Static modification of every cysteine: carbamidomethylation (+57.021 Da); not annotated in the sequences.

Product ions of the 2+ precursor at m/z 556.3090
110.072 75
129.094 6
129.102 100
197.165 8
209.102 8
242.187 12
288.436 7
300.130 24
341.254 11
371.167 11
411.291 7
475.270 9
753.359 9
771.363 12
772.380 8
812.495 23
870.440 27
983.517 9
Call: KLVTEAVAHSG - very strong, 99%
Modifications: none; Molecular formula: C48H82N14O16; Calculated mass: 1110.6033 Da; Precursor error: +0.1 ppm; Matched intensity: 63%; Bond coverage: 6 of 10; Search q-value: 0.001; Observed mass: 1110.603 Da; Order not fixed by the main ion series: T4-V7, S10-G11
Marked peaks: 110.072 = imm. H | 870.440 = y(9) | 300.130 = y(3) | 812.495 = b(8) | 771.363 = y(8) | 242.187 = b(2) | 341.254 = b(3) | 371.167 = y(4) | 983.517 = y(10) | 753.359 = y(8)-H2O | 475.270 = b(9)²⁺ | 209.102 = int(AH)

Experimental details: Conditions of this sample: organism: Medusavirus; material: purified virus particles; extract: whole virion proteins, tryptic digest; genome: AP018495. Digested with trypsin. Instrument | Q Exactive Plus.